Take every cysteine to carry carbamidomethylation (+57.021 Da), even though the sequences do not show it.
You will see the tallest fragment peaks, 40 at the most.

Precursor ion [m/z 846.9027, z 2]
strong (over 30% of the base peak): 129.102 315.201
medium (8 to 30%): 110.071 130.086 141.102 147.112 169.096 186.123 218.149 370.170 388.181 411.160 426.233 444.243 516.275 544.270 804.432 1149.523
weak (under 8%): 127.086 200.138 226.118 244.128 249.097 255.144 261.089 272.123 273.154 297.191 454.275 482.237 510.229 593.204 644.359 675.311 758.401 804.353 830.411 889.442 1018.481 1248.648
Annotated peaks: 147.112 y1 +K; 218.149 y2 +A; 315.201 y3 +P; 444.243 y4 +E; 644.359 y6 +SI; 758.401 y7 +N; 889.442 y8 +M; 1018.481 y9 +E; 1149.523 y10 +M; 273.154 b3 +SGK; 388.181 b4 +D; 544.270 b6 +GV; 675.311 b7 +M; 804.353 b8 +E; 129.102 y1-H2O; 130.086 y1-NH3; 200.138 y2-H2O; 297.191 y3-H2O; 426.233 y4-H2O; 255.144 b3-H2O; 370.170 b4-H2O; 516.275 a6; 141.102 int(PA-CO); 169.096 int(PA); 186.123 int(GK); 244.128 int(KD); 261.089 int(ME); 272.123 int(DGV)
First choice: SGKDGVMEMNSIEPAK (prob. 99%)
Molecular formula: C69H117N19O26S2
Calculated monoisotopic mass: 1691.7859 Da
Bonds covered: 11 of 15
Protein match: Solute carrier family 2, facilitated glucose transporter member 3 (SLC2A3, P11169)
Protein positions: 475-490
Taxon: Homo sapiens
Observed mass: 1691.791 Da
Stretches of unproven order: S1-K3, G5-V6, S11-I12

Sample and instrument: The origin of the sample is Homo sapiens. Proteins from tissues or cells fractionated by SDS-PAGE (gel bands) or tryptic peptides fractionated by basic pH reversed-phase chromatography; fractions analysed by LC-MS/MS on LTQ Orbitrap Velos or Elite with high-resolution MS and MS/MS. Recorded for this sample: clinical group: histologically normal; time: adult; material: platelets; extract: basic reversed-phase peptide fractionation; method: basic reversed-phase fractionation, LTQ Orbitrap Velos; fraction: 23. Digestion: trypsin. The peptide ions were fragmented by HCD.